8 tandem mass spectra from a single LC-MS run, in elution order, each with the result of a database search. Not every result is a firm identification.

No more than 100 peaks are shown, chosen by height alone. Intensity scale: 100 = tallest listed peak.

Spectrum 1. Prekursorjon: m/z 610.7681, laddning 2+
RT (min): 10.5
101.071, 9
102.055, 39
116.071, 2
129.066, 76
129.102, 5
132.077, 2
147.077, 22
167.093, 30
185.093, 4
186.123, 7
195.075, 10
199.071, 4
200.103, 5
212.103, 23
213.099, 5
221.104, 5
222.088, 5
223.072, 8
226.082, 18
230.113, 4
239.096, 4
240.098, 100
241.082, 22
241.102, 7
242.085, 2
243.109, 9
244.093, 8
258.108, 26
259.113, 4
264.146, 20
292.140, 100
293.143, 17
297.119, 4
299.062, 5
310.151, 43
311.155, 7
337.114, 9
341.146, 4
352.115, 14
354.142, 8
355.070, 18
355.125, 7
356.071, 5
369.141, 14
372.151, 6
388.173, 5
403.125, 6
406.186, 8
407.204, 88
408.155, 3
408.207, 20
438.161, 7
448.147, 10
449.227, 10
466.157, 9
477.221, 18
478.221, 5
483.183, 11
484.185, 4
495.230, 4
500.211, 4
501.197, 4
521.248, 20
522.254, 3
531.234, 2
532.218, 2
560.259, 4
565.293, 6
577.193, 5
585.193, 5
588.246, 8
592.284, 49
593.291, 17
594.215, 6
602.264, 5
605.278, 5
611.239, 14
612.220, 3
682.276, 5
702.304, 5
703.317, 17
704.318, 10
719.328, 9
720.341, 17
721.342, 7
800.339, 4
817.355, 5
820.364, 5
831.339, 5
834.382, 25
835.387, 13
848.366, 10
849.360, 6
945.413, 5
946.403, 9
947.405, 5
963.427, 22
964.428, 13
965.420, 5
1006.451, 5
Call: EQENQANPH(+57.02)P, high
Molecular formula: C49H73N17O20; Precursor error: -0.1 ppm; Order not shown by the fragments: E1-Q2
Peak assignments: imm. Q (101.071) | a1 (102.055) | y1 (116.071) | int QA (200.103) | int NP (212.103) | int EN-H2O (226.082) | a2 (230.113) | b2-H2O (240.098) | b2-NH3 (241.082) | b2-H2O isotope (241.102) | b2-NH3 isotope (242.085) | int NQ (243.109) | int EN (244.093) | b2 (258.108) | b2 isotope (259.113) | y2-H2O (292.140) | y2-H2O isotope (293.143) | y2 (310.151) | y2 isotope (311.155) | int QEN-H2O (354.142) | b3-H2O (369.141) | int QEN (372.151) | int NPH(+57.02) (406.186) | y3 (407.204) | y3 isotope (408.207) | int ANPH(+57.02) (477.221) | int ANPH(+57.02) isotope (478.221) | b4-H2O (483.183) | b4-H2O isotope (484.185) | int QENQ (500.211) | b4 (501.197) | y4 (521.248) | y4 isotope (522.254) | y5 (592.284) | y5 isotope (593.291) | b6-H2O (682.276) | y6-NH3 (703.317) | y6-NH3 isotope (704.318) | y6 (720.341) | y6 isotope (721.342) | y7-NH3 (817.355) | y7 (834.382) | y7 isotope (835.387) | y8-H2O (945.413) | y8-NH3 (946.403) | y8-NH3 isotope (947.405) | y8 (963.427) | y8 isotope (964.428)

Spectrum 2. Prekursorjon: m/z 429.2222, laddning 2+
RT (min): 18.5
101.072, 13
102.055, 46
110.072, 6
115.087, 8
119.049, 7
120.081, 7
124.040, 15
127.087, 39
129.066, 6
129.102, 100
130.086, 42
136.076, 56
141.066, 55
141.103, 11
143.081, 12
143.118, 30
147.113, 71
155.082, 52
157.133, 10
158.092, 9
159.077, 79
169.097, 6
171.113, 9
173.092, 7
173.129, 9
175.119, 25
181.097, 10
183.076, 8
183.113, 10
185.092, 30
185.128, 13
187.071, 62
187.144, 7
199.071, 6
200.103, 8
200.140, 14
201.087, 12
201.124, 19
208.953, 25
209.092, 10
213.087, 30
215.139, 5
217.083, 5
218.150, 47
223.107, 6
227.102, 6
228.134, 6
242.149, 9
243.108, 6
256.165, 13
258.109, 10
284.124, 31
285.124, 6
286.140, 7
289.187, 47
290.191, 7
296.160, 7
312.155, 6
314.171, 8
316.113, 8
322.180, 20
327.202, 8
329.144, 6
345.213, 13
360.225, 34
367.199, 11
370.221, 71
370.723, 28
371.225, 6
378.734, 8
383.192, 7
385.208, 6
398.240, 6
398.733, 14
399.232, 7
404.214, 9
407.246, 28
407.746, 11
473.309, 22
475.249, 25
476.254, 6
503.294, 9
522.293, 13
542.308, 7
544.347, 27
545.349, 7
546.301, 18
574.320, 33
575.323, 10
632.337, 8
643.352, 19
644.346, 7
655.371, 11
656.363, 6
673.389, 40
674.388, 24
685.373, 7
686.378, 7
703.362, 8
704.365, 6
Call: (+26.02)-AGEVADAAK, high
Precursor error: +0.9 ppm; Order not shown by the fragments: A1-G2
Peak assignments: imm. E (102.055) | a2 (127.087) | y1-H2O (129.102) | y1-NH3 (130.086) | y1 (147.113) | b2 (155.082) | y2-H2O (200.140) | y2-NH3 (201.124) | y2 (218.150) | int ADA (258.109) | b3 (284.124) | int GEV (286.140) | y3 (289.187) | y3 isotope (290.191) | int ADAA (329.144) | b4 (383.192) | y4 (404.214) | y5 (475.249) | y5 isotope (476.254) | y6 (574.320) | y6 isotope (575.323) | y7 (703.362) | y7 isotope (704.365)

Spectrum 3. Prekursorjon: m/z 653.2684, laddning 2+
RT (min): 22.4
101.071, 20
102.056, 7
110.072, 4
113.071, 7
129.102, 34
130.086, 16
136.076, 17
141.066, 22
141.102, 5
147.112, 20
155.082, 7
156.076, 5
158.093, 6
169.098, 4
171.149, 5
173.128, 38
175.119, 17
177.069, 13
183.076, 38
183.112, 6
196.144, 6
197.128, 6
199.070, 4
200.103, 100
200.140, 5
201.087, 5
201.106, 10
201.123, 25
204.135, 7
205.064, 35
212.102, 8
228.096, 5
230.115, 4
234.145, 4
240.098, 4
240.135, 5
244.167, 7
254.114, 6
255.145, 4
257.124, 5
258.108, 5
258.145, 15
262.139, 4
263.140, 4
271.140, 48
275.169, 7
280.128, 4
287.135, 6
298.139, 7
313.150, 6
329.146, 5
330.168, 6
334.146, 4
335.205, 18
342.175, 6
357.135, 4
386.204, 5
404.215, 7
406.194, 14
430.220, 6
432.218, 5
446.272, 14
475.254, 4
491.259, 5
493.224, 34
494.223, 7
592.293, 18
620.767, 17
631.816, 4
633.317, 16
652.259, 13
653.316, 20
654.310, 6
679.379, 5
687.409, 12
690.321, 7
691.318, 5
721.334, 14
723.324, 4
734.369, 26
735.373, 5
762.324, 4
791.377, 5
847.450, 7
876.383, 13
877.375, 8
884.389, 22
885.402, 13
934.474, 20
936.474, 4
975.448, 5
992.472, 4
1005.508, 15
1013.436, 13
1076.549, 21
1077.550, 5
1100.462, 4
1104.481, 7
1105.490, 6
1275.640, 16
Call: M(+15.99)GSEYEVSGSDK as its M+1 isotope, very high
Molecular formula: C52H81N13O24S; Order not shown by the fragments: M1-G2, G9-S10
Peak assignments: imm. E (102.056) | y1-H2O (129.102) | y1-NH3 (130.086) | imm. Y (136.076) | b2-CH4SO (141.066) | y1 (147.112) | a2 (177.069) | b2 (205.064) | b3-CH4SO (228.096) | y2 (262.139) | y4 (406.194) | y5 (493.224) | y5 isotope (494.223) | y6 (592.293) | parent-CH4SO++ (620.767) | y7 (721.334) | y8 (884.389) | y9 (1013.436) | y10 (1100.462)

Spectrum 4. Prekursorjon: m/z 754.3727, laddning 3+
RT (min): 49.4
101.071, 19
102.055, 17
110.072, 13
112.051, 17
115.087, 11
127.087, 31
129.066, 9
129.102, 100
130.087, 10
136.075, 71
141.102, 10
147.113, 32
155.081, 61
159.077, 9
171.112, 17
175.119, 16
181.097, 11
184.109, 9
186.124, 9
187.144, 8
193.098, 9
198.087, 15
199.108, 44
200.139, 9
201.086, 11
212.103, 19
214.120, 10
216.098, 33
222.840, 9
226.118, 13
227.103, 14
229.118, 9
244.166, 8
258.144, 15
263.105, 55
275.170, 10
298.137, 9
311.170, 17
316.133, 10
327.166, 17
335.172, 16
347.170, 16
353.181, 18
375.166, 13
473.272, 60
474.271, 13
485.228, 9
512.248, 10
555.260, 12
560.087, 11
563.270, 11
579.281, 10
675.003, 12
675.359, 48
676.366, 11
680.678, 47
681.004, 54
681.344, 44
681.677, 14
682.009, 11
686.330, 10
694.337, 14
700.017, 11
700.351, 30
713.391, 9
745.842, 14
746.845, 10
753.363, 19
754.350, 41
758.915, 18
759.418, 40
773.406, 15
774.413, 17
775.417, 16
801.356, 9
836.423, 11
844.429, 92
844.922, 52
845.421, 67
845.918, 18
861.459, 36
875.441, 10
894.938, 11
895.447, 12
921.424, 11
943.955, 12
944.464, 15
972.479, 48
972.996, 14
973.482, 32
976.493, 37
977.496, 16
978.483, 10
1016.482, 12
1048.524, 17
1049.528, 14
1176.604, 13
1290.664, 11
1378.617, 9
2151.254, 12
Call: YGPGPTPEATADKN(+0.98)SVTTPTQK, high or YGPGPTPEATADKNSVTTPTQK as its M+1 isotope, very low
Deamidation and a 13C precursor both add about 1 Da.
Molecular formula: C97H153N25O37; Precursor error: +4.6 ppm; Order not shown by the fragments: P5-T10, A11-K13, S15-V16, P19-T20
Peak assignments for the leading candidate: imm. Q (101.071) | imm. E (102.055) | y1-H2O (129.102) | y1-NH3 (130.087) | imm. Y (136.075) | y1 (147.113) | a2 (193.098) | int GPG (212.103) | y2-NH3 (258.144) | y2 (275.170) | int PEA (298.137) | int PTQ (327.166) | a4 (347.170) | int PGPT (353.181) | b4 (375.166) | y4 (473.272) | y4 isotope (474.271) | b6-H2O (555.260) | y6 (675.359) | y6 isotope (676.366) | y20+++ (681.004) | y20+++ isotope (681.344) | y20+++ 2nd isotope (681.677) | y20+++ 3rd isotope (682.009) | y21+++ (700.017) | y8-NH3 (844.429) | y8 (861.459) | y18++ (943.955) | y18++ isotope (944.464) | y19++ (972.479) | y9 (976.493) | y9 isotope (977.496) | y12 (1290.664)

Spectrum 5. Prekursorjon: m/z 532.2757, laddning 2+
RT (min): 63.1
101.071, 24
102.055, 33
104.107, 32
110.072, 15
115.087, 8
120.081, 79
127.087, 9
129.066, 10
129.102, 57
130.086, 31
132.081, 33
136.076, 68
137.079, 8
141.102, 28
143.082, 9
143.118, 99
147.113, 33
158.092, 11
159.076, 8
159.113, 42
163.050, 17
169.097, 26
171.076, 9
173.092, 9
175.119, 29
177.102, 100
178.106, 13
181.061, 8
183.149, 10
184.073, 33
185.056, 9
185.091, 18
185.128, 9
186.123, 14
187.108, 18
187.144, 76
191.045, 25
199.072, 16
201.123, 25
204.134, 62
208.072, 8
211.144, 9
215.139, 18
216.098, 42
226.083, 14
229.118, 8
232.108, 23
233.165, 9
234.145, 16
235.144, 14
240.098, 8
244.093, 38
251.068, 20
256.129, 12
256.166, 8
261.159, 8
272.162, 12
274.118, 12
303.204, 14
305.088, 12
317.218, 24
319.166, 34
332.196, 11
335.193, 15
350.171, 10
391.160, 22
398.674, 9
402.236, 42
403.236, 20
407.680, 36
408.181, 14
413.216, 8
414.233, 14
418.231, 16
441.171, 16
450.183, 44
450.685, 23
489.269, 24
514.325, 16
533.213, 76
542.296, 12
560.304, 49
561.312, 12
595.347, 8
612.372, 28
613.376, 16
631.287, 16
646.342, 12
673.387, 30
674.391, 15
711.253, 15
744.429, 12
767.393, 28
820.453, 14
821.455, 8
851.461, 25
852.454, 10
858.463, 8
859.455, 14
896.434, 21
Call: NEFLAAVD(+57.02)K, moderate or NEFLAAVDK(+57.02), very low
Positional isomers that this scan does not fully resolve.
Peak assignments for the leading candidate: imm. E (102.055) | imm. F (120.081) | y1-H2O (129.102) | y1-NH3 (130.086) | y1 (147.113) | a2 (216.098) | b2-H2O (226.083) | b2 (244.093) | int LAA (256.166) | y2 (319.166) | int FLA (332.196) | b3 (391.160) | int FLAA (403.236) | y3 (418.231) | y4 (489.269) | y5-H2O (542.296) | y5 (560.304) | y5 isotope (561.312) | y6 (673.387) | y6 isotope (674.391) | y7 (820.453) | y7 isotope (821.455)

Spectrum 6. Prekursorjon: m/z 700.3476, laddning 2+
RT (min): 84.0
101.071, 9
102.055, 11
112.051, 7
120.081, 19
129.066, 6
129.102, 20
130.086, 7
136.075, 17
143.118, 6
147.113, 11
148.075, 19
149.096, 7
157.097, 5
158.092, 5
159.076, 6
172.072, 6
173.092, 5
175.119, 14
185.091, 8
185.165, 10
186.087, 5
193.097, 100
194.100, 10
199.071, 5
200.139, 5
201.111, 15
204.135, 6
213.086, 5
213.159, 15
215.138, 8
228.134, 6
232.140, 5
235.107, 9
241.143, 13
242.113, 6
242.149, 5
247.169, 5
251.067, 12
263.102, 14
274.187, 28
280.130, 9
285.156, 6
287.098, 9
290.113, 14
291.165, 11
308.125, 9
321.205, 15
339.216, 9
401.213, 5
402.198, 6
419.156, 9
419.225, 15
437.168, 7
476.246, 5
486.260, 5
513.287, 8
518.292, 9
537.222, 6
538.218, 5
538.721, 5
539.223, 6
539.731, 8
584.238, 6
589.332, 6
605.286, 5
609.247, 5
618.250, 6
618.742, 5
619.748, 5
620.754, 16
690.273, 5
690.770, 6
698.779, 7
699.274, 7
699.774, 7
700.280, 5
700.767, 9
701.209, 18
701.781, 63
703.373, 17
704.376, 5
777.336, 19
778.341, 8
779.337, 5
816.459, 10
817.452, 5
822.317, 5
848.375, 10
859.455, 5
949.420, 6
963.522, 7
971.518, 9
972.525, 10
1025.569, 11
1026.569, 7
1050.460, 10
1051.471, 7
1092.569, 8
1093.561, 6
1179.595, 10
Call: (+57.02)-YSEFINAVQSGK, high
Molecular formula: C62H94N16O21; Precursor error: +1.9 ppm; Order not shown by the fragments: none
Peak assignments: imm. Q (101.071) | imm. E (102.055) | imm. F (120.081) | y1-H2O (129.102) | y1-NH3 (130.086) | imm. Y (136.075) | y1 (147.113) | a1 (193.097) | a1 isotope (194.100) | y2 (204.135) | a2 (280.130) | int NAV (285.156) | b2-H2O (290.113) | y3 (291.165) | b2 (308.125) | y4-H2O (401.213) | y4-NH3 (402.198) | b3-H2O (419.156) | y4 (419.225) | b3 (437.168) | y5 (518.292) | b4 (584.238) | y6 (589.332) | y7 (703.373) | y7 isotope (704.376) | y8 (816.459) | y9 (963.522) | y10 (1092.569) | y11 (1179.595)

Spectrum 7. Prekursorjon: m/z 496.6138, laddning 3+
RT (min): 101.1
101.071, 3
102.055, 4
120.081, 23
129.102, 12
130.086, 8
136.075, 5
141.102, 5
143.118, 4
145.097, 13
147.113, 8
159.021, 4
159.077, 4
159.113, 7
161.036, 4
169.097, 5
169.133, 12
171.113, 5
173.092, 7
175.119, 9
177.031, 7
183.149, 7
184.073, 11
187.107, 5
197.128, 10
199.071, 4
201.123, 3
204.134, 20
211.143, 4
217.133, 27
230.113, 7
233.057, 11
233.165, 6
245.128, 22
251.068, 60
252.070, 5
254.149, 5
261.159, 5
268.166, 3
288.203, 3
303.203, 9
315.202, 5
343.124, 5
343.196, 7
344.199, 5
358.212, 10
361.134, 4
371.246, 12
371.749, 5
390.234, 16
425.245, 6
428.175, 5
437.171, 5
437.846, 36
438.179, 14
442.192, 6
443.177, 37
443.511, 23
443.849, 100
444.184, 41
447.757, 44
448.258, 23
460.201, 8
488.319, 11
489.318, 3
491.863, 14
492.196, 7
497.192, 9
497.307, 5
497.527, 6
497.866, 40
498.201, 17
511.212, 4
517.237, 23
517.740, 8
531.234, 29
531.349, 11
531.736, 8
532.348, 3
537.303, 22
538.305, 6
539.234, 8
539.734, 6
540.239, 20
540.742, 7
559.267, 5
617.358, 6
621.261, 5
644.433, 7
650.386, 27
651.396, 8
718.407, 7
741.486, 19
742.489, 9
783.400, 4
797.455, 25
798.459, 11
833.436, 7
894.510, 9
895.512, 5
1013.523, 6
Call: TAGIIPTDTESLLR as its M+1 isotope, high or VSDTGVSTPLGTLLK, very low
The evidence is split between these peptides.
Molecular formula: C64H111N17O23; Order not shown by the fragments: T1-A2, I5-T7, S11-L12
Peak assignments for the leading candidate: imm. E (102.055) | a2 (145.097) | b2 (173.092) | y1 (175.119) | b3 (230.113) | y2 (288.203) | a4 (315.202) | b4 (343.196) | y4 (488.319) | y4 isotope (489.318) | y5 (617.358) | y6 (718.407) | y7 (833.436) | y9-H2O (1013.523)

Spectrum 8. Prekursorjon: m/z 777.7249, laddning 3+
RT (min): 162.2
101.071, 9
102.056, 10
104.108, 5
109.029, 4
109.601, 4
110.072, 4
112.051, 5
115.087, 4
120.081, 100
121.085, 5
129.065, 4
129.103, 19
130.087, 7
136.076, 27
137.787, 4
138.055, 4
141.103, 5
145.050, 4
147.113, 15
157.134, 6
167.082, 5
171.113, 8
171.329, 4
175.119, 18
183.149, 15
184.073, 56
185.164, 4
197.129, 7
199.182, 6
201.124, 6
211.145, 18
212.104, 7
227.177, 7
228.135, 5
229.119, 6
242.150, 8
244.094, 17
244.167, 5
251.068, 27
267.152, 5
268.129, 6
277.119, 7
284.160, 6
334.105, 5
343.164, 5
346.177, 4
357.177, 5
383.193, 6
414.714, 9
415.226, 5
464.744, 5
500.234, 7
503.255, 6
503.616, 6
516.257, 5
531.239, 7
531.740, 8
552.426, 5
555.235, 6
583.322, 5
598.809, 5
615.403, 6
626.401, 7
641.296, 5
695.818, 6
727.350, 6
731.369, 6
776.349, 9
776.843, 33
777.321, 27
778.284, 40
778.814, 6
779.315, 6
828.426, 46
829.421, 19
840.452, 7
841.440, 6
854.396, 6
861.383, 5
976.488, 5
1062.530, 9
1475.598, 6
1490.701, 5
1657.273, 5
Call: ALEDAVQIVDDVSFPLDVNDR as its M+1 isotope, high
Molecular formula: C101H160N26O37; Order not shown by the fragments: A1-A5, V6-Q7, V9-V12, S13-F14, L16-D17, V18-D20
Peak assignments: imm. Q (101.071) | imm. E (102.056) | imm. F (120.081) | imm. F isotope (121.085) | a2 (157.134) | y1 (175.119) | y6-H2O++ (357.177) | y7++ (414.714) | b5 (500.234) | y4 (503.255) | b7 (727.350) | y6 (731.369) | y7 (828.426) | b8 (840.452) | y9 (1062.530) | y13 (1490.701)

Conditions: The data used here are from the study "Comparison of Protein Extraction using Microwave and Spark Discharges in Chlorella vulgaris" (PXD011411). The sample was taken from Chlorella vulgaris. The sample: material: whole cells; treatment: spark discharge; extract: pellet; time: directly processed. enzyme=trypsin. MS2 spectra: HCD, acquired on Q Exactive.